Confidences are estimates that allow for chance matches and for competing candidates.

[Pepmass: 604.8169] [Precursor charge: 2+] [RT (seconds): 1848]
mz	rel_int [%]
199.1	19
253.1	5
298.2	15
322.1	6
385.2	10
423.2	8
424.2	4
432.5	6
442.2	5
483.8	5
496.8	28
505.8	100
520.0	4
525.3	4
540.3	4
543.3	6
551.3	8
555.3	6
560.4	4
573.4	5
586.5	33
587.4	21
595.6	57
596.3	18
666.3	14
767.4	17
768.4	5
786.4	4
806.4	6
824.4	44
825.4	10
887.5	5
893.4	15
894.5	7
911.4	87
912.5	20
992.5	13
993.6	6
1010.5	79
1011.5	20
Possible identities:
#1 VVVSGTDQTFR (99%)
PTMs: none | Molecular formula: C52H85N15O18 | Calculated monoisotopic mass: 1207.6197 Da | Error: -0.4 ppm | Backbone bonds with an ion: 9 of 10 | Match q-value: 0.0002 | Protein match: Thymidine kinase (tdk, A0A558GC22) | Taxon: Haloferax volcanii | Stretches of unproven order: F10-R11
Ion assignments: 199.1 b2, 298.2 b3, 322.1 y2, 385.2 b4, 423.2 y3, 442.2 b5, 496.8 y9-H2O(2+), 505.8 y9(2+), 525.3 b6-H2O, 543.3 b6, 551.3 y4, 555.3 y10(2+), 595.6 precursor-H2O(2+), 666.3 y5, 767.4 y6, 786.4 b8, 806.4 y7-H2O, 824.4 y7, 825.4 y7 M+1, 887.5 b9, 893.4 y8-H2O, 894.5 y8-H2O M+1, 911.4 y8, 912.5 y8 M+1, 992.5 y9-H2O, 993.6 y9-H2O M+1, 1010.5 y9, 1011.5 y9 M+1

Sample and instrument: Sample organism: Haloferax volcanii. Experimental condition: strain: H66; genotype: wild type; material: cells; extract: cytosolic fraction; medium: Hv-Ca medium with uracil; time: exponential phase (OD650 0.6-0.74). Proteolytic enzyme: trypsin. Precursors were fragmented using CID; instrument: LTQ Orbitrap Velos. Fragment masses are of low resolution, good to about 0.5 m/z.